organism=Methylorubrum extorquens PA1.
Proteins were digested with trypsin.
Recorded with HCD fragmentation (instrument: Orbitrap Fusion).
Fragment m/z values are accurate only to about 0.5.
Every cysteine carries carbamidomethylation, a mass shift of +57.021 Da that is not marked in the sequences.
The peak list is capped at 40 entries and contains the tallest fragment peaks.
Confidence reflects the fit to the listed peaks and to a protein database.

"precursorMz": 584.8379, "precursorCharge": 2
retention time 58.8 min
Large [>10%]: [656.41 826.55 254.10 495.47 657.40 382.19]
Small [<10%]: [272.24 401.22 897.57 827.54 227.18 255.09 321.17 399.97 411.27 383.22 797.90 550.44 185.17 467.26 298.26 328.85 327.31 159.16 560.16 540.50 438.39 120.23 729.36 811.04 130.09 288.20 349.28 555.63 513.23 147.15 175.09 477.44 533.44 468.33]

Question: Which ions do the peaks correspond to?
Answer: [(175.09, "y1 +R"), (656.41, "y6"), (328.85, "y6++"), (826.55, "y8 +GL"), (897.57, "y9 +A"), (159.16, "b2 +GT"), (272.24, "b3 +L"), (513.23, "b6 +AGL"), (254.10, "b3-H2O"), (382.19, "b5-H2O"), (495.47, "b6-H2O"), (657.40, "y6 isotope"), (827.54, "y8 isotope")]

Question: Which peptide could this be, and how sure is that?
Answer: GTLAGLPGVEVR
Confidence: 99%